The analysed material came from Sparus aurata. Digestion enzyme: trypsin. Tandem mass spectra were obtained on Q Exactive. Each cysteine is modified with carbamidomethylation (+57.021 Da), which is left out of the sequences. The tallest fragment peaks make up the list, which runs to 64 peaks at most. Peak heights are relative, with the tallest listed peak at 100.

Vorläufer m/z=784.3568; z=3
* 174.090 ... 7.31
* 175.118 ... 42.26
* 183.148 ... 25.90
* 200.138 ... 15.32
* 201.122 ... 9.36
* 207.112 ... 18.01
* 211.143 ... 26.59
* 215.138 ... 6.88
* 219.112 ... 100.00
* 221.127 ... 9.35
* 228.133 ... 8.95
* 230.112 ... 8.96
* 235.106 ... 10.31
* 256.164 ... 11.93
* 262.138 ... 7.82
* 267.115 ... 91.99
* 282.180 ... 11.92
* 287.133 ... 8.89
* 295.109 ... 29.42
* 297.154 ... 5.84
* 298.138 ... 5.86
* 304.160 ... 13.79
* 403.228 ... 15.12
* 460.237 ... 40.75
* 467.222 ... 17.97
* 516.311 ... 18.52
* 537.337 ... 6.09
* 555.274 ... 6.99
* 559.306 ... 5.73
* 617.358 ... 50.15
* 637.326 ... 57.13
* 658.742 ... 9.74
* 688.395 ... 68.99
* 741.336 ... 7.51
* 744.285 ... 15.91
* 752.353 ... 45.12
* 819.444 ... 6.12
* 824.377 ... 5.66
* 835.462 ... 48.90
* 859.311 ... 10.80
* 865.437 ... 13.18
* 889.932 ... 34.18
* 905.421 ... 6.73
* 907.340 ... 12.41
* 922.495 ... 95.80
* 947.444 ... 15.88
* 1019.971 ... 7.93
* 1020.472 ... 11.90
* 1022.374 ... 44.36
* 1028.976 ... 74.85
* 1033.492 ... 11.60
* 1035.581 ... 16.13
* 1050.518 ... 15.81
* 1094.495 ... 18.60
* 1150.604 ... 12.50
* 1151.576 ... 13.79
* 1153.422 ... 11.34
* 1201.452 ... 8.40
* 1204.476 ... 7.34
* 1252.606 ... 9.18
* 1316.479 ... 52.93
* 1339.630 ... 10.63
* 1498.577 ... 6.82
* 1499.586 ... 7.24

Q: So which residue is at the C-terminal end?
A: Arginine, i.e. R.

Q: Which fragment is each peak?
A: y1 175.118, internal IS 201.122, internal SF-CO 207.112, internal TL 215.138, internal FA 219.112, internal SF 235.106, a2 267.115, y2-NH3 287.133, b2 295.109, y2 304.160, y3 403.228, y4 516.311, y5 617.358, b10++ 658.742, y6 688.395, y7 835.462, y15++ 889.932, y8 922.495, y16++ 947.444, y17-H2O++ 1019.971, y17-NH3++ 1020.472, y17++ 1028.976, y9 1035.581, y18++ 1094.495, y10 1150.604, b9 1201.452, b10 1316.479, b12-H2O 1498.577, b12-H2O isotope 1499.586

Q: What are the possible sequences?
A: YMYDNRENDDISFATLVER
Est. probability: 0.99

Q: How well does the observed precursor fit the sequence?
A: The theoretical m/z is 784.3585, which gives an error of -2.1 ppm.